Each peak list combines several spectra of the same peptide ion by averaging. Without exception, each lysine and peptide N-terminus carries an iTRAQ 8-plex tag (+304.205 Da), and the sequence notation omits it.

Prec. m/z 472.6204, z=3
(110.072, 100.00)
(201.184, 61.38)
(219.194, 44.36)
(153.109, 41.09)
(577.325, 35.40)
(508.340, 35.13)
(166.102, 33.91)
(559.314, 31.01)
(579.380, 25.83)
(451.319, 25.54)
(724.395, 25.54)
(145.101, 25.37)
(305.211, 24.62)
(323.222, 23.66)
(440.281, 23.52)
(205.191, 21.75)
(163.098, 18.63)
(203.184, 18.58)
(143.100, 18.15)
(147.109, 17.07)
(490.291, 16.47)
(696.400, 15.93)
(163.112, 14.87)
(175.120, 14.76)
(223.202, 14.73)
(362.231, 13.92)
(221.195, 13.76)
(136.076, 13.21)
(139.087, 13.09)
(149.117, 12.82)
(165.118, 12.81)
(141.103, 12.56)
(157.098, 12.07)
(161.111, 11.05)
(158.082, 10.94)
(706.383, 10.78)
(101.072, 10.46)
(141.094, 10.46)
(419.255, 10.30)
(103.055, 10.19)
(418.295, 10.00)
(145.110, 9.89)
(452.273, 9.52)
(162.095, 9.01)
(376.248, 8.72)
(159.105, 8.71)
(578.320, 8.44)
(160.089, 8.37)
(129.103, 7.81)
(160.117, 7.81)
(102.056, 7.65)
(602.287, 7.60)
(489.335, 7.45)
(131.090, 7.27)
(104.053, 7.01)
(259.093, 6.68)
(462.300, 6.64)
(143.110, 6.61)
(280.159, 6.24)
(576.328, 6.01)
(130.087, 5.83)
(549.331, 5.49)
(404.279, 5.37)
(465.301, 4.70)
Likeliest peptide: GGASFIAGK
Probability: 99%
Molecular formula: C50[13C]14H106N16[15N]2O17; Calculated monoisotopic mass: 1414.8394 Da; Share of listed intensity explained: 27%; Source protein: Fructose-bisphosphate aldolase class 2 (fbaA, P0AB71); Organism: Escherichia coli
Fragment annotation:
- 305.21: intact tag
- 362.23: b1
- 419.26: b2
- 451.32: y1
- 462.30: a3
- 490.29: b3
- 508.34: y2
- 549.33: a4
- 559.31: b4-H2O
- 577.33: b4
- 578.32: b4 iso1
- 579.38: y3
- 696.40: a5
- 706.38: b5-H2O
- 724.40: b5

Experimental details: Organism(s): Escherichia coli. The spectra were recorded with HCD fragmentation.